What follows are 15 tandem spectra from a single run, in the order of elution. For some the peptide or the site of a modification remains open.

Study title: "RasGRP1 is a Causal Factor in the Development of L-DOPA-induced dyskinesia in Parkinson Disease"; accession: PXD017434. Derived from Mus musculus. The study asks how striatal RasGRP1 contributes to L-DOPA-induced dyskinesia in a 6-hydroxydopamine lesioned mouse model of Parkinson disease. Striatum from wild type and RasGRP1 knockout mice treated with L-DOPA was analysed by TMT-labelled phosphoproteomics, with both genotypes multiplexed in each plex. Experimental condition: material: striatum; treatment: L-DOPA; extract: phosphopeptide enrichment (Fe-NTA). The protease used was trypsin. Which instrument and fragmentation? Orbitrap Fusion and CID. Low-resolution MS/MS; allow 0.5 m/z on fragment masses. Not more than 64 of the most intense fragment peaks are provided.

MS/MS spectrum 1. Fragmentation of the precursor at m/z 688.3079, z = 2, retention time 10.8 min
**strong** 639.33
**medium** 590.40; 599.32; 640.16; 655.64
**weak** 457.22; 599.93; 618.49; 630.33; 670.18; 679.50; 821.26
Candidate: (tmt)-RGAS(ph)AS(ph)PQGR
Confidence in the match: uncertain
Next best: none in contention
Neutral mass: 1374.601 Da
Fragment annotation: 457.22 = y4, 639.33 = p-H3PO4++, 679.50 = p-H2O++, 821.26 = b6-H3PO4

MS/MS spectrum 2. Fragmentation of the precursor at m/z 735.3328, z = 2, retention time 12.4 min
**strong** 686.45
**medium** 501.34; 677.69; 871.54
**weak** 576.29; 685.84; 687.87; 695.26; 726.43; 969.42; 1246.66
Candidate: (tmt)-RDPS(ph)EGEASGR
Confidence in the match: uncertain
Next best: none in contention
Neutral mass: 1468.651 Da
Fragment annotation: 686.45 = p-H3PO4++, 871.54 = y9-H3PO4, 969.42 = y9

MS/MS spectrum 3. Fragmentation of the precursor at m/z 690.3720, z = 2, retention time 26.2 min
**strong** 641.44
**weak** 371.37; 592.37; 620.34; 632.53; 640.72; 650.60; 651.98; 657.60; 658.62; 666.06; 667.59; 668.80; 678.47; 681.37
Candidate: (tmt)-RISQS(ph)QPVR
Confidence in the match: uncertain
Next best: (tmt)-RIS(ph)QSQPVR [uncertain]
Neutral mass: 1378.729 Da
Fragment annotation for the first candidate: 641.44 = p-H3PO4++, 681.37 = p-H2O++

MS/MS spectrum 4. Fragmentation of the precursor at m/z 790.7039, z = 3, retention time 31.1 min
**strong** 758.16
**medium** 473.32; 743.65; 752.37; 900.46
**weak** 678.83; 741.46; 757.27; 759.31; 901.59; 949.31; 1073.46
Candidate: (tmt)-GNS(ph)PSDESEERERDPK(tmt)
Confidence in the match: outside chance
Next best: (tmt)-GNSPSDES(ph)EERERDPK(tmt) [outside chance]
Neutral mass: 2369.090 Da
Fragment annotation for the first candidate: 473.32 = y2, 743.65 = y10-H2O++, 752.37 = b5 or y10++, 758.16 = p-H3PO4+++, 900.46 = b14-H3PO4++

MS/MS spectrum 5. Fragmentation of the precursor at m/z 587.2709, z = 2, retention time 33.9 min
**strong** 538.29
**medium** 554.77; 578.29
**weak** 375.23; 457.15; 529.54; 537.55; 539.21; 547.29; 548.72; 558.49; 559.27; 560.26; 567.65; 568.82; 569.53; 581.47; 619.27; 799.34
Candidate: (tmt)-SAS(ph)EDSIR
Confidence in the match: uncertain
Next best: (tmt)-S(ph)ASEDSIR [uncertain]
Neutral mass: 1172.527 Da
Fragment annotation for the first candidate: 375.23 = y3, 457.15 = b3-H3PO4, 538.29 = p-H3PO4++, 578.29 = p-H2O++

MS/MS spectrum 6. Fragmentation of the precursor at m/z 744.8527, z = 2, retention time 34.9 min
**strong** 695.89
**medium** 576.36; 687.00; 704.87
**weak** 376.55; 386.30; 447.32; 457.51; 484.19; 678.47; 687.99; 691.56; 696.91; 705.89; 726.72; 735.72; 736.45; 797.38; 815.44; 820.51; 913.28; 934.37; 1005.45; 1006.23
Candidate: (tmt)-S(ph)SANEDEAK(tmt)
Confidence in the match: uncertain
Next best: (tmt)-SS(ph)ANEDEAK(tmt) [uncertain]
Neutral mass: 1487.691 Da
Fragment annotation for the first candidate: 386.30 = b2-H3PO4, 447.32 = y2, 576.36 = y3, 691.56 = y4, 695.89 = p-H3PO4++, 735.72 = p-H2O++, 815.44 = b6-H3PO4, 913.28 = b6, 1005.45 = y7

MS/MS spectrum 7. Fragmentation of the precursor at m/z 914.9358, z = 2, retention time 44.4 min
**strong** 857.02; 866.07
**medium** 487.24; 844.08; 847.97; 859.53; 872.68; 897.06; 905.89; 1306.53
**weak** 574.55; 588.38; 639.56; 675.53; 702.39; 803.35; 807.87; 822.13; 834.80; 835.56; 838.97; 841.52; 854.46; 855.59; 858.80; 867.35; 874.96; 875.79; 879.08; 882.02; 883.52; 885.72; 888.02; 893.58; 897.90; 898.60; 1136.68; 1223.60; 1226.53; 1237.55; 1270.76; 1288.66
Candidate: (tmt)-TGSVQTS(ph)PSSTPGTGR
Confidence in the match: probable
Next best: (tmt)-TGSVQT(ph)SPSSTPGTGR [outside chance]
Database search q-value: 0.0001 | Neutral mass: 1827.857 Da
Fragment annotation for the first candidate: 487.24 = y5, 588.38 = y6, 675.53 = y7, 702.39 = b5, 841.52 = y9-H2O, 859.53 = y9, 866.07 = p-H3PO4++, 872.68 = b7-H3PO4, 905.89 = p-H2O++, 1223.60 = b10-H2O

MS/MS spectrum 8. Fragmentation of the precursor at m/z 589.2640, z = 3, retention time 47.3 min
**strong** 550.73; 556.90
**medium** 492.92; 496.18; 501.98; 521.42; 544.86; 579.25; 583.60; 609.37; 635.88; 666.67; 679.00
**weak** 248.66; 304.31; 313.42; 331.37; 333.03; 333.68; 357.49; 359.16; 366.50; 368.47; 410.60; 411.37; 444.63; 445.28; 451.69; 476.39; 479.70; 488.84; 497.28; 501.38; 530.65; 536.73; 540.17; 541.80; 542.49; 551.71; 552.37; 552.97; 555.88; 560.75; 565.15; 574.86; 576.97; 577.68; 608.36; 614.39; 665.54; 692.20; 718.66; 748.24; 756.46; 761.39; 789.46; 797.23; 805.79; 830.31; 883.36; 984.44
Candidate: (tmt)-EHLGPGS(ph)SQEMER
Confidence in the match: favoured
Next best: (tmt)-EHLGPGSS(ph)QEMER [outside chance]
Neutral mass: 1764.770 Da
Fragment annotation for the first candidate: 333.68 = b4++, 445.28 = b7-H3PO4++, 488.84 = b8-H3PO4++, 496.18 = b2, 497.28 = b2 isotope, 550.73 = y9++, 556.90 = p-H3PO4+++, 579.25 = y10++, 583.60 = p-H2O+++, 609.37 = b3, 635.88 = y11++, 666.67 = b10++, 692.20 = y5

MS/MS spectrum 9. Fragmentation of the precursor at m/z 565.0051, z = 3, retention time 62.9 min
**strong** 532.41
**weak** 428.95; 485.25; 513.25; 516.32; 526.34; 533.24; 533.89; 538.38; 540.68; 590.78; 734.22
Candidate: (tmt)-EK(tmt)AS(ph)ILHK(tmt)
Confidence in the match: probable
Next best: none in contention
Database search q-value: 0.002 | Neutral mass: 1691.993 Da
Fragment annotation: 532.41 = p-H3PO4+++

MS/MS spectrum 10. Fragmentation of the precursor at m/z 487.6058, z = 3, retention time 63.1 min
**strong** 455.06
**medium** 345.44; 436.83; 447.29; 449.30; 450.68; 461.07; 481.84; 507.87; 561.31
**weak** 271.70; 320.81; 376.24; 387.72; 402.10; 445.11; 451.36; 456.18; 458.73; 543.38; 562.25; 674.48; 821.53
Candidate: (tmt)-RSS(ph)FLNAK(tmt)
Confidence in the match: uncertain
Next best: (tmt)-RS(ph)SFLNAK(tmt) [uncertain]
Neutral mass: 1459.796 Da
Fragment annotation for the first candidate: 271.70 = b3-H3PO4++, 345.44 = b4-H3PO4++, 376.24 = y1, 447.29 = y2, 450.68 = b5++, 455.06 = p-H3PO4+++, 458.73 = b6-H3PO4++, 481.84 = p-H2O+++, 507.87 = b6++, 561.31 = y3, 562.25 = y3 isotope, 674.48 = y4, 821.53 = y5

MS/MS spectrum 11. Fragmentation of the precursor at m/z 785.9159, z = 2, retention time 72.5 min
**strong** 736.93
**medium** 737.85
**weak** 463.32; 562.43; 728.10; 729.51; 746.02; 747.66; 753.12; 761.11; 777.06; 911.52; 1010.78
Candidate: (tmt)-AGQENIS(ph)VSK(tmt)
Confidence in the match: probable
Next best: none in contention
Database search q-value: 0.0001 | Neutral mass: 1569.817 Da
Fragment annotation: 463.32 = y2, 562.43 = y3, 736.93 = p-H3PO4++, 777.06 = p-H2O++, 911.52 = b7-H3PO4, 1010.78 = b8-H3PO4

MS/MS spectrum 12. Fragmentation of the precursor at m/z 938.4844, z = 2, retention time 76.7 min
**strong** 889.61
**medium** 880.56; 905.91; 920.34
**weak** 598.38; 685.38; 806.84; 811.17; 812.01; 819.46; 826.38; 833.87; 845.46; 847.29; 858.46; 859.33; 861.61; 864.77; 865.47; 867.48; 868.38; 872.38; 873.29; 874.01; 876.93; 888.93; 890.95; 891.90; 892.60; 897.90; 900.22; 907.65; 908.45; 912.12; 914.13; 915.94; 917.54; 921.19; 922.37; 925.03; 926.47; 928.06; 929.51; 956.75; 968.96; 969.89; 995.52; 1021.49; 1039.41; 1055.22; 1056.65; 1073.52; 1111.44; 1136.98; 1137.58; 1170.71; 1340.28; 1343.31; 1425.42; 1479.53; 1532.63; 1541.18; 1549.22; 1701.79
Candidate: (tmt)-SK(tmt)S(ph)DTPYLAEAR
Confidence in the match: uncertain
Next best: (tmt)-S(ph)K(tmt)SDTPYLAEAR [outside chance]; (tmt)-SK(tmt)SDT(ph)PYLAEAR [outside chance]
Neutral mass: 1874.954 Da
Fragment annotation for the first candidate: 819.46 = y7, 858.46 = b4-H3PO4, 859.33 = b4-H3PO4 isotope, 889.61 = p-H3PO4++, 920.34 = y8, 921.19 = y8 isotope, 929.51 = p-H2O++, 956.75 = b4, 1056.65 = b6-H3PO4

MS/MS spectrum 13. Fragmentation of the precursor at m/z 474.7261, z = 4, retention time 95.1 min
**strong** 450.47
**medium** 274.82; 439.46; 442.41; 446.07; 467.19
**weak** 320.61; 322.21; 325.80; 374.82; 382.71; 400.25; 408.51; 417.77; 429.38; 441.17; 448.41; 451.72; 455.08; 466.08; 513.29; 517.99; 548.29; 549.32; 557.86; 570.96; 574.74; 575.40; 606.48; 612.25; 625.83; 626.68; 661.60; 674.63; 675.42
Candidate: (tmt)-TS(ph)IHNFMAHPEFR
Confidence in the match: favoured
Next best: (tmt)-T(ph)SIHNFMAHPEFR [outside chance]
Neutral mass: 1894.875 Da
Fragment annotation for the first candidate: 274.82 = y4++, 325.80 = b4-H3PO4++, 429.38 = y10+++, 450.47 = p-H3PO4++++, 467.19 = y11+++, 548.29 = y4, 549.32 = y4 isotope, 606.48 = b8++

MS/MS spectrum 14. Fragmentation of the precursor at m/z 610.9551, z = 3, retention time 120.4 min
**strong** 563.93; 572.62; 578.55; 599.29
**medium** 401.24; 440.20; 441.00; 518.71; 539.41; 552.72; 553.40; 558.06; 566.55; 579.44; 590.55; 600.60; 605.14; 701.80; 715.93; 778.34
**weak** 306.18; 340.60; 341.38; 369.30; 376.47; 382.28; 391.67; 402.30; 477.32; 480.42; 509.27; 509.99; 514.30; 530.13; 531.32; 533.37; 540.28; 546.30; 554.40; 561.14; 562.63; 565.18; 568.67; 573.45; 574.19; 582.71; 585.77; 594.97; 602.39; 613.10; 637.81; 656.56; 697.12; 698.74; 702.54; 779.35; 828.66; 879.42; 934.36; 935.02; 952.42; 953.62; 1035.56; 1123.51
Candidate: (tmt)-LETT(ph)PTTS(ph)PLPER
Confidence in the match: probable
Next best: (tmt)-LETTPT(ph)TS(ph)PLPER [outside chance]
Neutral mass: 1829.843 Da
Fragment annotation for the first candidate: 306.18 = y5++, 340.60 = y6-H3PO4++, 401.24 = y3, 402.30 = y3 isotope, 440.20 = y7++, 518.71 = b7-H2O++ or b7-NH3++, 539.41 = y9++, 578.55 = p-H3PO4+++, 605.14 = p-H2O+++, 778.34 = y6, 779.35 = y6 isotope, 879.42 = y7, 952.42 = b6, 1035.56 = b7-H2O

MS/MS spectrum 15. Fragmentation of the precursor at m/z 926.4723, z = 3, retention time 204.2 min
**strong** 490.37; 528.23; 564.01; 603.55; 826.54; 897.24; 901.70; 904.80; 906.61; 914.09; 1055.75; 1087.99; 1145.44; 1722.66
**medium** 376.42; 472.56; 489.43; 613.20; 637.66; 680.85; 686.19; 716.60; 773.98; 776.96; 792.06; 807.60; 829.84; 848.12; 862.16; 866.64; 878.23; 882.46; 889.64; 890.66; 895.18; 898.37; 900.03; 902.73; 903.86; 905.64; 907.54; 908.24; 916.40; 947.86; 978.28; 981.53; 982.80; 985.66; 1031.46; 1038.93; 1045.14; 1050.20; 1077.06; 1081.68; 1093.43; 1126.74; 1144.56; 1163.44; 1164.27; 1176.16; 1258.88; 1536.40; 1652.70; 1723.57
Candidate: (tmt)-TWT(ph)FC(cam)GTPEYVAPEIILNK(tmt)
Confidence in the match: uncertain
Next best: (tmt)-TWTFC(cam)GT(ph)PEYVAPEIILNK(tmt) [outside chance]; (tmt)-TWTFC(cam)GTPEY(ph)VAPEIILNK(tmt) [outside chance]; (tmt)-T(ph)WTFC(cam)GTPEYVAPEIILNK(tmt) [outside chance]
Neutral mass: 2776.395 Da
Fragment annotation for the first candidate: 376.42 = y1, 489.43 = a2, 490.37 = y2, 564.01 = y8++, 603.55 = y3, 716.60 = y4, 776.96 = b10++, 826.54 = b11++, 829.84 = y5, 862.16 = b12++, 878.23 = y14-H2O++, 901.70 = b13-H2O++, 982.80 = b15-H3PO4++, 1055.75 = y7, 1087.99 = b16++, 1126.74 = y8, 1144.56 = b17++, 1145.44 = b7-H2O, 1163.44 = b7, 1164.27 = b7 isotope, 1722.66 = b12, 1723.57 = b12 isotope